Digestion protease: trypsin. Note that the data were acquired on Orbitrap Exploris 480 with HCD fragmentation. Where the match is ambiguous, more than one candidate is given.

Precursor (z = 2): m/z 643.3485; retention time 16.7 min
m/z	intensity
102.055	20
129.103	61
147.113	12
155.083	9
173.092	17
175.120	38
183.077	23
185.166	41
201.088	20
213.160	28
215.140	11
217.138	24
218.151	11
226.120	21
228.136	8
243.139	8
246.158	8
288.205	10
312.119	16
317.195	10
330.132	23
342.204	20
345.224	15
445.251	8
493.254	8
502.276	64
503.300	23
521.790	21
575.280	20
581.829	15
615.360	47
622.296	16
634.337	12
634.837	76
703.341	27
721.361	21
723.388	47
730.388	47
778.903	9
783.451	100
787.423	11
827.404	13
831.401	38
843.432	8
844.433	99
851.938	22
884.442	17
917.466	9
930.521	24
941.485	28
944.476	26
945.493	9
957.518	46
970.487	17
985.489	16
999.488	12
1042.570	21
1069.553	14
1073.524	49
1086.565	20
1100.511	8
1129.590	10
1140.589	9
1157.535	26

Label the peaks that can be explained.
102.06 → immonium E
175.12 → y1
185.17 → a2
213.16 → b2
312.12 → int. EAE-H2O
330.13 → int. EAE
342.20 → b3
575.28 → y5
634.34 → precursor-H2O++
703.34 → y6
831.40 → y7
944.48 → y8
1073.52 → y9

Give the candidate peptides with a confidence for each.
LVELQQAEAER 99%

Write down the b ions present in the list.
b2 and b3.

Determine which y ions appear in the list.
y1, y5, y6, y7, y8 and y9.

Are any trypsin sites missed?
Missed sites: 0.